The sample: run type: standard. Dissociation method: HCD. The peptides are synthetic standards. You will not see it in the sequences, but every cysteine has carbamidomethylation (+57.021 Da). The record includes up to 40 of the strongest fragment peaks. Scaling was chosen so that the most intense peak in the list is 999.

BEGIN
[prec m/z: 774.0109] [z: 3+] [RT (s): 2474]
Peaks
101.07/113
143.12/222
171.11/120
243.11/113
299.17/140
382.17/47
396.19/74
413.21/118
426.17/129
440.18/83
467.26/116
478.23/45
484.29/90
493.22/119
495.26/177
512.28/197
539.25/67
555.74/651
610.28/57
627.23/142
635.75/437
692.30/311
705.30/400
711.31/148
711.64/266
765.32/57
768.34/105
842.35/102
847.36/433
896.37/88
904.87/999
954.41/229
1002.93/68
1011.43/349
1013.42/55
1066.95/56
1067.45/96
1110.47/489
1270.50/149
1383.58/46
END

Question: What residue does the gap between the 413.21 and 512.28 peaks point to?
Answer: The two peaks differ by 99.07; this matches valine (V), residue mass 99.07.

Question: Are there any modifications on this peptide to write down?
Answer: No reportable modification.

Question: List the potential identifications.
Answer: GLQNVDFYLCPGNHPDASCR [99%]

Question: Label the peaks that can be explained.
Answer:
| m/z | ion |
|---|---|
| 493.22 | y4 |
| 705.30 | y6 |
| 842.35 | y7 |
| 1013.42 | y9 |
| 1110.47 | y10 |
| 555.74 | y10²⁺ |
| 1270.50 | y11 |
| 635.75 | y11²⁺ |
| 1383.58 | y12 |
| 692.30 | y12²⁺ |
| 847.36 | y14²⁺ |
| 904.87 | y15²⁺ |
| 954.41 | y16²⁺ |
| 1011.43 | y17²⁺ |
| 171.11 | b2 |
| 299.17 | b3 |
| 413.21 | b4 |
| 512.28 | b5 |
| 627.23 | y11-NH3²⁺ |
| 765.32 | y13-NH3²⁺ |
| 896.37 | y15-NH3²⁺ |
| 1066.95 | y18-NH3²⁺ |
| 396.19 | b4-NH3 |
| 495.26 | b5-NH3 |
| 610.28 | b6-NH3 |
| 143.12 | a2 |
| 484.29 | a5 |
| 768.34 | precursor-NH3³⁺ |
| 243.11 | internal QN |
| 426.17 | internal DFY |
| 539.25 | internal DFYL |
| 101.07 | imm(Q) |
| 1067.45 | y18-NH3²⁺ isotope |